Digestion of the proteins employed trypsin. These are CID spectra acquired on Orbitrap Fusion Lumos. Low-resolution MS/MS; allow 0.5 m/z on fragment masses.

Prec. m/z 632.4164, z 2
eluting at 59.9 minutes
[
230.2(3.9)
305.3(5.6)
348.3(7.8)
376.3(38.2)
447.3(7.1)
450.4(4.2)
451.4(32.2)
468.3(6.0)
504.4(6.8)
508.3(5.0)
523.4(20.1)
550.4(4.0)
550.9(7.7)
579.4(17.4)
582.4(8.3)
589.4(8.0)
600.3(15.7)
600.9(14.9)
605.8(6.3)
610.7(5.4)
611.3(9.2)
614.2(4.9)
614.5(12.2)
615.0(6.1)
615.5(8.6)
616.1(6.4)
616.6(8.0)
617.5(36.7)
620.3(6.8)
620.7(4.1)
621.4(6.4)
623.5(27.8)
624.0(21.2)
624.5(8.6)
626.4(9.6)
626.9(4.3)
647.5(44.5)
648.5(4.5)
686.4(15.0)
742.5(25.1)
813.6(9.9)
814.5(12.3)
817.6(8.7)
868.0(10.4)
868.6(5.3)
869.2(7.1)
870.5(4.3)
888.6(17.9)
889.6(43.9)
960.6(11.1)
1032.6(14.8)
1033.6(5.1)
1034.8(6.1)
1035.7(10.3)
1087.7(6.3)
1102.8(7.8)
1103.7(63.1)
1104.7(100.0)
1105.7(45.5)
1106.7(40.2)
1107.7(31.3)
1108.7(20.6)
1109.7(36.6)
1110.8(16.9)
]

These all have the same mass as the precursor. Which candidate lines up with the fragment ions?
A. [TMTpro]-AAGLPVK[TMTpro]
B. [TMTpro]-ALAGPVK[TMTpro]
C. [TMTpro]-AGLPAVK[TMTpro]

Answer: A

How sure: very strong
Ions assigned: 348.3 a1, 376.3 b1, 447.3 b2, 451.4 y1, 504.4 b3, 550.4 y2, 617.5 b4, 623.5 precursor-H2O^2, 647.5 y3, 648.5 y3 M+1, 813.6 b6, 817.6 y5, 888.6 y6